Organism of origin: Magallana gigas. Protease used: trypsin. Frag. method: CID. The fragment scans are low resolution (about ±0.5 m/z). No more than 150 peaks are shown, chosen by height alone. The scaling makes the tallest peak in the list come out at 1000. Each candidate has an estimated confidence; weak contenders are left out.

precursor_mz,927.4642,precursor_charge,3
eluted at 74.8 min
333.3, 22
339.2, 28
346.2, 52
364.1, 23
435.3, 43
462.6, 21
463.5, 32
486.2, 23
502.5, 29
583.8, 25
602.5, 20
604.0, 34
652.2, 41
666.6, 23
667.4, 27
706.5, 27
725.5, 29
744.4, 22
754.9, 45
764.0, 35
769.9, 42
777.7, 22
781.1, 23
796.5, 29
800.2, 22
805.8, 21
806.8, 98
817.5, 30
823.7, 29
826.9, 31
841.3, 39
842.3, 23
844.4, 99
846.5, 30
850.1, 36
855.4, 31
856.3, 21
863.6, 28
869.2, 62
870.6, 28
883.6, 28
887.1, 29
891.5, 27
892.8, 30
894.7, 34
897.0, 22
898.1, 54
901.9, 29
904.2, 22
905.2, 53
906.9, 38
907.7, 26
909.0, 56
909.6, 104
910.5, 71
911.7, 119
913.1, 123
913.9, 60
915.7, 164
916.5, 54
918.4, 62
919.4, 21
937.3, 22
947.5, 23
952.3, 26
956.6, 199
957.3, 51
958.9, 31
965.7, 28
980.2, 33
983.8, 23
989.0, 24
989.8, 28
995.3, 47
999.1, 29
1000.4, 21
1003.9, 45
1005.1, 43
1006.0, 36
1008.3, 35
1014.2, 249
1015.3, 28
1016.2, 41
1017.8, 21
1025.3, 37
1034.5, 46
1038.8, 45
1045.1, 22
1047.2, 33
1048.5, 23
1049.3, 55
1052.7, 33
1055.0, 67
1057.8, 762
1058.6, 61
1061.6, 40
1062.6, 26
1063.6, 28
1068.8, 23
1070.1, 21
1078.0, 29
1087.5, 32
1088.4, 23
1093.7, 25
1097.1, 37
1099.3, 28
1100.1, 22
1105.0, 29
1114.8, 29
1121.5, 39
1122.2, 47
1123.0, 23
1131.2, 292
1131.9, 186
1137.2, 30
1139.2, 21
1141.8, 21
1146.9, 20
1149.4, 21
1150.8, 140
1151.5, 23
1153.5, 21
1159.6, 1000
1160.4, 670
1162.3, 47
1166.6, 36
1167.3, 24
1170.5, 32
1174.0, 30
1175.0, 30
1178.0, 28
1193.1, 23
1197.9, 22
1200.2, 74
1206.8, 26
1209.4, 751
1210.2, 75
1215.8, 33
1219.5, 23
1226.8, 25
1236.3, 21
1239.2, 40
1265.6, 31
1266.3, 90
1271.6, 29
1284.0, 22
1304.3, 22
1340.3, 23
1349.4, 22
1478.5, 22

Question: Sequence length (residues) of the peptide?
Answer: 25 residues long.

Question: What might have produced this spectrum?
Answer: YSIVGFSDSPDYFKIDENTGVISVK 99%

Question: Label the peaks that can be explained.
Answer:
- y21^2, 1159.6
- y19^2, 1057.8
- y22^2, 1209.4
- y20^2, 1131.2
- y18^2, 1014.2
- y17^2 or b9, 956.6
- y21-18^2, 1150.8
- y16^2, 913.1
- y23^3, 844.4
- y14^2 or y22^3, 806.8
- y10, 1061.6
- y8, 817.5
- b6, 667.4
- y10+i, 1062.6
- b3, 364.1
- y3, 333.3

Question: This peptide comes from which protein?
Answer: Protocadherin Fat 4 (CGI_10011029, K1QB61), residues 371 to 395 (shared; other genes: 2).

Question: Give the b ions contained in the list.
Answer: b3 and b6.